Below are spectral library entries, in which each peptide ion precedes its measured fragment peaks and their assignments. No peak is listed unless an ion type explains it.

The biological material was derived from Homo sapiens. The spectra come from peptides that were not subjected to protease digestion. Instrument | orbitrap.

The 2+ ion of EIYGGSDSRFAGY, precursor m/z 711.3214
102.055 = 2 "a1" / 120.081 = 1 "imm(F)" / 129.066 = 3 "internal-AG" / 136.076 = 66 "imm(Y)" / 182.082 = 13 "y1" / 215.140 = 68 "a2"
221.092 = 8 "y2-18" / 225.123 = 5 "b2-18" / 239.103 = 13 "y2" / 243.134 = 22 "b2" / 278.115 = 2 "internal-YGG" / 388.189 = 7 "b3-18"
445.208 = 1 "b4-18" / 457.208 = 2 "y4" / 613.309 = 2 "y5" / 700.340 = 30 "y6" / 815.364 = 14 "y7" / 902.397 = 18 "y8"
941.409 = 6 "y9-18" / 947.420 = 2 "b9-18" / 959.421 = 38 "y9" / 998.426 = 10 "y10-18" / 1016.444 = 100 "y10" / 1165.536 = 5 "b11-18"
1179.508 = 84 "y11"
Match confidence: 99%

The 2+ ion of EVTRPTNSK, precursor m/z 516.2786
72.081 = 11 "imm(V)" / 74.061 = 24 "imm(T)" / 84.082 = 55 "imm(K-17)" / 102.056 = 15 "a1" / 129.103 = 69 "y1-18" / 130.086 = 28 "y1-17"
147.113 = 44 "y1" / 201.123 = 83 "a2" / 211.108 = 17 "b2-18" / 216.135 = 18 "y2-18" / 229.119 = 23 "b2" / 234.145 = 38 "y2"
312.156 = 13 "b3-18" / 468.258 = 20 "b4-18" / 486.271 = 25 "b4" / 546.288 = 33 "y5" / 666.353 = 11 "b6-18" / 684.370 = 10 "b6"
780.401 = 18 "b7-18" / 786.417 = 27 "y7-17" / 798.406 = 51 "b7" / 803.438 = 100 "y7" / 857.447 = 22 "a8" / 867.432 = 15 "b8-18"
868.421 = 10 "b8-17" / 885.445 = 35 "b8"
Match confidence: 99%

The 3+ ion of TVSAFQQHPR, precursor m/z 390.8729
84.044 = 16 "imm(Q-17)" / 101.072 = 17 "imm(Q)" / 110.072 = 11 "imm(H)" / 112.087 = 4 "imm(R-17)" / 120.081 = 61 "imm(F)" / 131.082 = 22 "internal-SA-28"
159.077 = 14 "internal-SA" / 173.129 = 100 "a2" / 175.119 = 28 "y1" / 183.113 = 22 "b2-18" / 187.108 = 6 "internal-VS" / 201.124 = 18 "b2"
235.120 = 8 "internal-HP" / 272.171 = 36 "y2" / 276.134 = 8 "internal-FQ" / 306.147 = 9 "internal-SAF" / 324.665 = 5 "y5-17^2" / 409.231 = 18 "y3"
442.231 = 4 "y7^2" / 520.264 = 4 "y4-17" / 537.290 = 29 "y4" / 648.327 = 8 "y5-17" / 665.348 = 34 "y5" / 812.416 = 60 "y6"
970.488 = 21 "y8"
Match confidence: 99%